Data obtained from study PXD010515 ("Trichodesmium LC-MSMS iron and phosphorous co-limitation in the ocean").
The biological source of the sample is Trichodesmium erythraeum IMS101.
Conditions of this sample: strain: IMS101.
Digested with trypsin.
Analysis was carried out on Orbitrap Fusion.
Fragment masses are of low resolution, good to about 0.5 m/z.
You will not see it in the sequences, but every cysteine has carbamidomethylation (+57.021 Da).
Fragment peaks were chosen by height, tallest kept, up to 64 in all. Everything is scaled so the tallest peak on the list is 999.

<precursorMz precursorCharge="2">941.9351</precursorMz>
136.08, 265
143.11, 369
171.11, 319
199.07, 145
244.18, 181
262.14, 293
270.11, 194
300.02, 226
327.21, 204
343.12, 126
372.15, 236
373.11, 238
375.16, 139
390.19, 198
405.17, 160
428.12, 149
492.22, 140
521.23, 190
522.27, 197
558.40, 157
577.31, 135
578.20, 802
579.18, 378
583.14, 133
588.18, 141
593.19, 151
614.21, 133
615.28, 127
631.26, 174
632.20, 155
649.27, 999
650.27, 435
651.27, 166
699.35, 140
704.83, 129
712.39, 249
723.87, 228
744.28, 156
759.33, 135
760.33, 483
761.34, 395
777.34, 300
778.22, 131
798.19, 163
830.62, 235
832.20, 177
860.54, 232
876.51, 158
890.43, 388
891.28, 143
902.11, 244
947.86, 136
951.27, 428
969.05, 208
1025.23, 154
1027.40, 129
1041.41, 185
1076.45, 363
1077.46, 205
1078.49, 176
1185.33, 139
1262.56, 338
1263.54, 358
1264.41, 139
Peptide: GLETGYGEWLQAGMQDK
Reliability: near certain, 99%
Mods: none; Precursor error: -0.6 ppm; Matched intensity: 51%; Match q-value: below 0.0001; Protein: Homoserine kinase (thrB, Q117D0); Organism: Trichodesmium erythraeum
Fragment annotation:
136.08, 265 <immonium Y>
143.11, 369 <a2>
171.11, 319 <b2>
199.07, 145 <none>
244.18, 181 <none>
262.14, 293 <y2>
270.11, 194 <none>
300.02, 226 <b3>
327.21, 204 <none>
343.12, 126 <none>
372.15, 236 <y3-18>
373.11, 238 <y3-17 or a4>
375.16, 139 <none>
390.19, 198 <y3>
405.17, 160 <none>
428.12, 149 <none>
492.22, 140 <none>
521.23, 190 <y4>
522.27, 197 <none>
558.40, 157 <none>
577.31, 135 <none>
578.20, 802 <y5>
579.18, 378 <y5 13C>
583.14, 133 <none>
588.18, 141 <none>
593.19, 151 <a6>
614.21, 133 <none>
615.28, 127 <none>
631.26, 174 <y6-18>
632.20, 155 <none>
649.27, 999 <y6>
650.27, 435 <y6 13C>
651.27, 166 <none>
699.35, 140 <none>
704.83, 129 <none>
712.39, 249 <none>
723.87, 228 <none>
744.28, 156 <none>
759.33, 135 <y7-18>
760.33, 483 <y7-17>
761.34, 395 <none>
777.34, 300 <y7>
778.22, 131 <y7 13C>
798.19, 163 <none>
830.62, 235 <none>
832.20, 177 <none>
860.54, 232 <none>
876.51, 158 <none>
890.43, 388 <y8>
891.28, 143 <y8 13C>
902.11, 244 <none>
947.86, 136 <none>
951.27, 428 <none>
969.05, 208 <none>
1025.23, 154 <none>
1027.40, 129 <none>
1041.41, 185 <none>
1076.45, 363 <y9>
1077.46, 205 <y9 13C>
1078.49, 176 <none>
1185.33, 139 <none>
1262.56, 338 <y11>
1263.54, 358 <none>
1264.41, 139 <none>